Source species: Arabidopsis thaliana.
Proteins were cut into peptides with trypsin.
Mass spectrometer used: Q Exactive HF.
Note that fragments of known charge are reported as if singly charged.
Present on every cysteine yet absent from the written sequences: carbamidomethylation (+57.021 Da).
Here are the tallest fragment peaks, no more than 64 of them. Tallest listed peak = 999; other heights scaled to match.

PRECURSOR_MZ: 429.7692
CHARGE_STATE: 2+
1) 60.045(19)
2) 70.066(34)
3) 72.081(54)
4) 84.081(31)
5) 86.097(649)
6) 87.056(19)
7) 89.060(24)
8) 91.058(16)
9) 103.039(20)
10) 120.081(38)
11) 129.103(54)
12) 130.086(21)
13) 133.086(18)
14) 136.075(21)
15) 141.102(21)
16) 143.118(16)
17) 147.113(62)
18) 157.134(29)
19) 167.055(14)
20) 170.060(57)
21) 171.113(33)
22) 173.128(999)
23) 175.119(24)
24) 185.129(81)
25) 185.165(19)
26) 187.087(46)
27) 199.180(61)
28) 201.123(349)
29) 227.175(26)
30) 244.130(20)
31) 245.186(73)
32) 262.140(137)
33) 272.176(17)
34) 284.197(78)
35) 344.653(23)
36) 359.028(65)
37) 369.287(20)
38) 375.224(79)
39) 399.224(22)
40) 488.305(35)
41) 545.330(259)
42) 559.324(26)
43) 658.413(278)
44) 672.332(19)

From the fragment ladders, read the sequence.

Precursor m/z 429.7692, charge 2+, neutral mass 857.524 Da.

The y ions, taken from the C-terminus, build up from water plus a proton (19.018):
y1 147.113: +128.095 = K
y2 262.140: +115.027 = possibly D
y3 375.224: +113.084 = L/I
y4 488.305: +113.081 = L/I
y5 545.330: +57.025 = G
y6 658.413: +113.083 = L/I
Beyond the last y ion, up to the whole peptide (MH+): 200.12 = a gap, perhaps L/I + S, or T + V

These steps get as far as (200.12 Da)LGLL(115.027 Da)K, leaving the gaps open. Any L could be I.

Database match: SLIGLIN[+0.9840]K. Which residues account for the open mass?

200.12 Da is SL, whose residues add up to 200.116.
115.027 Da is N[+0.9840], whose residues add up to 115.027.
Its calculated mass is 857.522 Da, and the precursor gives 857.524.

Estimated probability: 0.99
Marked peaks:
  173.128 a2
  86.097 L/I immonium
  201.123 b2
  658.413 y6
  545.330 y5
  262.140 y2
  375.224 y3
  284.197 int(LIG)
  147.113 y1
  199.180 int(LI-CO)
  129.103 y1-H2O
  488.305 y4
  171.113 int(IG)
  84.081 K-NH3 immonium
  227.175 int(LI)
  399.224 int(GLIN[+0.9840])
  130.086 y1-NH3
  244.130 y2-H2O
  60.045 a1
  143.118 int(IG-CO)